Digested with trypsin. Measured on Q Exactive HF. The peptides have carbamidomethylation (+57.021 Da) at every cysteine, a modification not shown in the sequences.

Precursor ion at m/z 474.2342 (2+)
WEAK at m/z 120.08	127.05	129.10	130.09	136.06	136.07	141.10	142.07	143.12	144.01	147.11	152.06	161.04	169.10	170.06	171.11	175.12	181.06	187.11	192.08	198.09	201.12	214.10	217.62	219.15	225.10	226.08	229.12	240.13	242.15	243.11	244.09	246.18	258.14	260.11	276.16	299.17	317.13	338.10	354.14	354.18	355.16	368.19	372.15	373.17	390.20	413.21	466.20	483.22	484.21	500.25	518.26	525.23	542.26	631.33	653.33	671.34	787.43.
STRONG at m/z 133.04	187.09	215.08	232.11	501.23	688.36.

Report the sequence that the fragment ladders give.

The neutral mass is 946.454 Da for the 2+ precursor at m/z 474.2342.

For the y series, read from the C-terminus and start from water plus a proton (19.018):
y1 147.11: +128.09 = K
y2 276.16: +129.05 = E
y3 390.20: +114.04 = N
y4 518.26: +128.06 = Q
y5 631.33: +113.07 = L/I
y6 688.36: +57.03 = G
y7 787.43: +99.07 = V
The whole peptide (MH+) lies 160.03 above the last y ion, matching C(+57.02)

From the N-terminus, the b series, with one proton (1.007) as its origin:
b2 260.11: +259.10 = a gap consistent with C(+57.02) + V, or M + Q
b3 317.13: +57.02 = G

The matching peptide is CVGIQNEK; 946.454 Da is its calculated mass. The mass differences alone cannot distinguish L from I.

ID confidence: almost certain, 99%
Peak assignments: a2 232.11, y6 688.36, a1 133.04, y4-NH3 501.23, y3 390.20, y1-H2O 129.10, y1 147.11, internal GI-CO 143.12, y1-NH3 130.09, y4 518.26, y2-H2O 258.14, y3-NH3 373.17, b2 260.11, y4-H2O 500.25, b3 317.13, internal QN 243.11, internal NE-H2O 226.08, y2 276.16, internal QNE 372.15, internal GIQ 299.17, internal GI 171.11, internal NE 244.09, internal GIQN 413.21, y7 787.43, y6-NH3 671.34, internal IQ 242.15, y5 631.33